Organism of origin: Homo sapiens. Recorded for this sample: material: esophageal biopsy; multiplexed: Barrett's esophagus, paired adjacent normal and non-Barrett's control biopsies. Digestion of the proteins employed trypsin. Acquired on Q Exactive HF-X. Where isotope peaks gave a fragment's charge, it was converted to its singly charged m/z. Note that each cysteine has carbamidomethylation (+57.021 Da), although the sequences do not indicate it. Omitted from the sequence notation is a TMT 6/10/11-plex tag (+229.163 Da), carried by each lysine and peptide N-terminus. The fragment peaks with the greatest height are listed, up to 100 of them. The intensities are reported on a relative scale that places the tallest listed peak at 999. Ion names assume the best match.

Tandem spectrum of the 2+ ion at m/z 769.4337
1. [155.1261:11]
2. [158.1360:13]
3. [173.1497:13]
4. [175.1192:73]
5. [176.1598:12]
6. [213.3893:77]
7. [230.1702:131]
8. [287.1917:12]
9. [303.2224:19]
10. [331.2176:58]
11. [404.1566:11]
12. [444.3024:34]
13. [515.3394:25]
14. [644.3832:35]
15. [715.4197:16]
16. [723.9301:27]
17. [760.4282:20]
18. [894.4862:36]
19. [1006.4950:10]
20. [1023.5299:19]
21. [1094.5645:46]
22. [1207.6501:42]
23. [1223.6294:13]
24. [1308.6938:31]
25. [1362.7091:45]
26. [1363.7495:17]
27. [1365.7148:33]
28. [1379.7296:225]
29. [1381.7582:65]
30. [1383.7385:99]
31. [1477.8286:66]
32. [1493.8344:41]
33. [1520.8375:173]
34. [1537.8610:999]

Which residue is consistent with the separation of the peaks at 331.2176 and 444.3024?
The interval measures 113.0848 and matches leucine or isoleucine (L/I), residue mass 113.0841.

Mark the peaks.
175.1192: y1 +R
894.4862: y5
1023.5299: y6 +E
1094.5645: y7 +A
1207.6501: y8 +L
331.2176: b1 +T
444.3024: b2 +L
515.3394: b3 +A
644.3832: b4 +E
715.4197: b5 +A
1006.4950: b7 +CM
1363.7495: b8 +K
303.2224: a1
760.4282: precursor-H2O++
1537.8610: precursor
230.1702: intact tag

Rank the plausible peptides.
1. TLAEACMKR: near certain

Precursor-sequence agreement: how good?
The calculated value is m/z 769.4334, and the resulting error is +0.4 ppm.

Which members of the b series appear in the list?
b1, b2, b3, b4, b5, b7 and b8.

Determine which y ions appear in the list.
y1, y5, y6, y7 and y8.

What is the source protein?
Desmocollin-2 (DSC2, Q02487), residues 893 to 901.